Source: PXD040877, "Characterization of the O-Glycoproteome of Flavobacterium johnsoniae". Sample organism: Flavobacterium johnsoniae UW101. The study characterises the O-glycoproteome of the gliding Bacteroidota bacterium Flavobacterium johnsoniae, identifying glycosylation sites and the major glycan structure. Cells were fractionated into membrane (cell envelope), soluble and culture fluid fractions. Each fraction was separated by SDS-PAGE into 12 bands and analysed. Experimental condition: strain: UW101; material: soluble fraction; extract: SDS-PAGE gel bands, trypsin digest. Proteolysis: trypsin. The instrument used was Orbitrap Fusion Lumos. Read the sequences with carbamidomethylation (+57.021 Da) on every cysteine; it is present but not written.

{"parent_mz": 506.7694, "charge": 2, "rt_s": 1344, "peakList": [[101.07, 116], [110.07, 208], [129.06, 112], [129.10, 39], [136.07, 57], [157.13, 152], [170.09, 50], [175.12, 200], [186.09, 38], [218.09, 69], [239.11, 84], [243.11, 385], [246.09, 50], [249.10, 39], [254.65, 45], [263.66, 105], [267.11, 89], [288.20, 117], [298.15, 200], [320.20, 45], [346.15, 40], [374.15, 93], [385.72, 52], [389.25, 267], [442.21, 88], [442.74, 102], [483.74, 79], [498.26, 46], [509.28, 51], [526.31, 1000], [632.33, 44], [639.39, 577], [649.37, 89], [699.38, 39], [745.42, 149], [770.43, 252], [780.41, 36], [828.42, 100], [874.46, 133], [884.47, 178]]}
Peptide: GANMIHTIR (0.99)
PTMs: none
Mass error: -4.1 ppm
Cleavages seen: 7 of 8
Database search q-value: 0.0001
Residues the ladder does not order: G1-A2
Identified fragments: 101.07 (a2) | 110.07 (immonium H) | 129.06 (b2) | 175.12 (y1) | 186.09 (int. AN) | 218.09 (int. NM-CO) | 239.11 (int. HT) | 243.11 (b3) | 246.09 (int. NM) | 254.65 (y4-H2O(2+)) | 263.66 (y4(2+)) | 288.20 (y2) | 320.20 (y5(2+)) | 346.15 (a4) | 374.15 (b4) | 385.72 (y6(2+)) | 389.25 (y3) | 442.74 (y7(2+)) | 498.26 (precursor-NH3(2+)) | 509.28 (y4-NH3) | 526.31 (y4) | 639.39 (y5) | 770.43 (y6) | 884.47 (y7)